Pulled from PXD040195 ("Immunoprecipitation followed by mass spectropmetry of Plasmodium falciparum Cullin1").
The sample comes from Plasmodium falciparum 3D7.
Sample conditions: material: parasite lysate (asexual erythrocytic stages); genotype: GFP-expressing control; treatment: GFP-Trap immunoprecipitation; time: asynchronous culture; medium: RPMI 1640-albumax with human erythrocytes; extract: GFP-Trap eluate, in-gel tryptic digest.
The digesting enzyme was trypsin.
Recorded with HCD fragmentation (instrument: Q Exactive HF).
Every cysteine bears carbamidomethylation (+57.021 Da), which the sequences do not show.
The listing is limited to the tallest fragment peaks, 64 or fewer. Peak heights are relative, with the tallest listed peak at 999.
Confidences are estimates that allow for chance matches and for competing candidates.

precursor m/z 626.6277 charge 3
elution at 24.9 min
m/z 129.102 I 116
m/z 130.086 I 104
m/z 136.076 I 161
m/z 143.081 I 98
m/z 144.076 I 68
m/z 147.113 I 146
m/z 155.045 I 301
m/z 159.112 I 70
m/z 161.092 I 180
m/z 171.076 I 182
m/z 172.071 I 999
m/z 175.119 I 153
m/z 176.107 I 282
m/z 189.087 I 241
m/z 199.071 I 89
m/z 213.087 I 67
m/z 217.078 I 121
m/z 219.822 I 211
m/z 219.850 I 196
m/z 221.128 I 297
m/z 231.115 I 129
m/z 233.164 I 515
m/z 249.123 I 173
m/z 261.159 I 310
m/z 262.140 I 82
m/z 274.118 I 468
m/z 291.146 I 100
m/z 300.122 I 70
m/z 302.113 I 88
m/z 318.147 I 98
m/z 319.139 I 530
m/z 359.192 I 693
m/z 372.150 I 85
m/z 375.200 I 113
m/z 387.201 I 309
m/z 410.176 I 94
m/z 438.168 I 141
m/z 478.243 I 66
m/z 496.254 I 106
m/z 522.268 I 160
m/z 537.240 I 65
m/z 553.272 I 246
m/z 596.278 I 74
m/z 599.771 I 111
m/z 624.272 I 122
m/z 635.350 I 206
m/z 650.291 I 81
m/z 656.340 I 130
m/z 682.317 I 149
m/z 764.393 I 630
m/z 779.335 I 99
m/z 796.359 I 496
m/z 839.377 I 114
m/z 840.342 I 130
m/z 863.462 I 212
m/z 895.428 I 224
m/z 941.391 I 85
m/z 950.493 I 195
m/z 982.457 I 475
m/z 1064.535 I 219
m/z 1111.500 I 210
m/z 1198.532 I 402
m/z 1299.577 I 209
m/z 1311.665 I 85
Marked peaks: y(1)+ at 147.113, y(2)+ at 262.140, y(3)+ at 359.192, y(4)+ at 496.254, y(5)+ at 553.272, y(6)+ at 682.317, y(7)+ at 796.359, y(8)+ at 895.428, y(9)+ at 982.457, y(10)+ at 1111.500, y(11)+ at 1198.532, y(11)++ at 599.771, y(12)+ at 1299.577, y(12)++ at 650.291, b(2)+ at 172.071, b(3)+ at 319.139, y(1)-H2O+ at 129.102, y(1)-NH3+ at 130.086, y(4)-H2O+ at 478.243, y(7)-NH3+ at 779.335, b(2)-NH3+ at 155.045, b(3)-NH3+ at 302.113, a(2)+ at 144.076, a(3)+ at 291.146, int(TS-CO) at 161.092, int(TS-H2O) at 171.076, int(TS) at 189.087, int(PD) at 213.087, int(FT-CO) at 221.128, int(FT-H2O) at 231.115, int(FL-CO) at 233.164, int(FT) at 249.123, int(FL) at 261.159, int(NFL) at 375.200, int(NFLF) at 522.268
Proposed peptide: GNFLFTSESVNEGHPDK
Certainty: almost certain, 99%
Other possibilities: -
Modified residues: none
Molecular formula: C82H120N22O29
Bonds covered: 14 of 16
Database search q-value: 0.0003
Protein: S-adenosylmethionine synthase (PF3D7_0922200, Q7K6A4)
Location: 9-25